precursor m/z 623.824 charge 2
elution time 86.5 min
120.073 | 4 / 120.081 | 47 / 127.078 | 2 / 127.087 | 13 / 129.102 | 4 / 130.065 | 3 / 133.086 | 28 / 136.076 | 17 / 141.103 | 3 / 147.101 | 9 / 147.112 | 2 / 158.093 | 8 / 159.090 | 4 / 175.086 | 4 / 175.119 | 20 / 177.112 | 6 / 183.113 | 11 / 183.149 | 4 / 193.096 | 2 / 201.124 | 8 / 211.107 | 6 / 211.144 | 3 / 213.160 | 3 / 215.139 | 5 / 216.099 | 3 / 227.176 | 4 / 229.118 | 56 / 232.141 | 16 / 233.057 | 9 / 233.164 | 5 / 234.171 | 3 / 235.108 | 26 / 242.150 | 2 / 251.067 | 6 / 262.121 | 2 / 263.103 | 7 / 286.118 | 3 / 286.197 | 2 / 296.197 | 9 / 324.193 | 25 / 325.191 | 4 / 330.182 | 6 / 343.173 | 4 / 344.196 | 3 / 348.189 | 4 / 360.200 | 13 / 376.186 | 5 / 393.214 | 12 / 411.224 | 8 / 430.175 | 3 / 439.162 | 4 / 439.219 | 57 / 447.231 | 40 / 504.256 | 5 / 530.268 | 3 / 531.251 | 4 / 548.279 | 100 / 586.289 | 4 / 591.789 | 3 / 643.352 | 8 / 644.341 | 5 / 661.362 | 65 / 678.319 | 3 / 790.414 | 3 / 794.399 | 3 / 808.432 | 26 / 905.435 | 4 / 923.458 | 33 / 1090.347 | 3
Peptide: [Gln->pyro-Glu]-QVIDFLTSQGR (high, 99%)
PTMs: cyclisation to pyroglutamate on the N-terminus | Formula: C55H87N15O18 | Calculated monoisotopic mass: 1245.6354 Da | Share of listed intensity explained: 76% | Bond coverage: 9 of 10 | Precursor neutral mass: 1245.633 Da
Interpreted peaks: imm. F = 120.081 | y1-NH3 = 158.093 | y1 = 175.119 | a2 = 183.113 | b2-H2O = 193.096 | internal-ID-CO = 201.124 | b2 = 211.107 | internal-VI = 213.160 | internal-LT = 215.139 | internal-SQ = 216.099 | internal-ID = 229.118 | y2 = 232.141 | internal-DF-CO = 235.108 | internal-DF = 263.103 | a3 = 296.197 | b3 = 324.193 | y3-NH3 = 343.173 | y3 = 360.200 | internal-IDF = 376.186 | a4 = 411.224 | b4 = 439.219 | y4 = 447.231 | y5-H2O = 530.268 | y5-NH3 = 531.251 | y5 = 548.279 | b5 = 586.289 | y6-H2O = 643.352 | y6-NH3 = 644.341 | y6 = 661.362 | y7-H2O = 790.414 | y7 = 808.432 | y8 = 923.458

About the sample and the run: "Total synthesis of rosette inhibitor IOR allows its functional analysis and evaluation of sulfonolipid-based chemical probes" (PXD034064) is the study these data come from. Digest: trypsin.